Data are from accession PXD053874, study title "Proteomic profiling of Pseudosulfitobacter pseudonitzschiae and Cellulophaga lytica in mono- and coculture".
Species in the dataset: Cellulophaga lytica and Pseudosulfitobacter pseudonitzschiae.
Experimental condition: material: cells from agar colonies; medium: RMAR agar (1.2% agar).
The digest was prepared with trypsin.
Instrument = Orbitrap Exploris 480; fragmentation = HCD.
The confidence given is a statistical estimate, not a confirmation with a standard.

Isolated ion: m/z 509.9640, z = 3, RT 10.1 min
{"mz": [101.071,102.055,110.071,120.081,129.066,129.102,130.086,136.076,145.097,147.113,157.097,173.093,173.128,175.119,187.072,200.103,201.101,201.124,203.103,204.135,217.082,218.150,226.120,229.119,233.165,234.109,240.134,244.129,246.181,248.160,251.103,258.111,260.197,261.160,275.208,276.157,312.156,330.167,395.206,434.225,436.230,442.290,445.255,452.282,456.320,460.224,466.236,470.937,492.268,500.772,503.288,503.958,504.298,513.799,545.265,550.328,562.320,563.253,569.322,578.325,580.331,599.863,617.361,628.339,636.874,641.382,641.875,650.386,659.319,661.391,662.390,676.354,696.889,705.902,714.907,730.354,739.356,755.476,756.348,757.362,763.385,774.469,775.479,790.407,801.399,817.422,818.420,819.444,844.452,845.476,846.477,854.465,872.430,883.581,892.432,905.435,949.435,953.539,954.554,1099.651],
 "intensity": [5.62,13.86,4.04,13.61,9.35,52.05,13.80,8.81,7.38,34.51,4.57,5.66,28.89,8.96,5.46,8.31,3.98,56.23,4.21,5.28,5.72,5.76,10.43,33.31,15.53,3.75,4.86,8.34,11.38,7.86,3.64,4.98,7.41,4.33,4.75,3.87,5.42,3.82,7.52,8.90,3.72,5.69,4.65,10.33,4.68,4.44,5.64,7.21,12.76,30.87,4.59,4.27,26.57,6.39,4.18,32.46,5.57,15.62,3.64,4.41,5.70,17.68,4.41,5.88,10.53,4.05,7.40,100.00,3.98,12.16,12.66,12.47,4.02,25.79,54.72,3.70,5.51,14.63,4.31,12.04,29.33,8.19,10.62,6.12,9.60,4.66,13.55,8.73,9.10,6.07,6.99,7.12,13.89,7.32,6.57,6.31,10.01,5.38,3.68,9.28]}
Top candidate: VETVSEKGKNPIVK
How sure: high
Also possible: none found
Modifications: none | Bonds covered: 9 of 13 | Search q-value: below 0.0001 | From protein: Large ribosomal subunit protein uL6 (rplF, F0RF07) | Protein positions: 122-135 | Precursor neutral mass: 1526.870 Da
Peak assignments: 102.06 = imm E, 129.10 = y1-H2O, 130.09 = y1-NH3, 147.11 = y1, 201.12 = a2, 229.12 = b2, 246.18 = y2, 312.16 = b3-H2O, 330.17 = b3, 442.29 = y8++, 456.32 = y4, 503.96 = precursor-H2O+++, 550.33 = y10++, 599.86 = y11++, 641.38 = y12-H2O++, 641.88 = y12-NH3++, 650.39 = y12++, 705.90 = y13-H2O++, 714.91 = y13++, 755.48 = y7, 883.58 = y8, 1099.65 = y10
Probable co-eluting peptide: AGESIESAEK, charge 2, m/z 510.75; its peaks: 129.07 = b2, 258.11 = b3, 276.16 = y2, 434.23 = y4, 676.35 = y6, 763.39 = y7, 892.43 = y8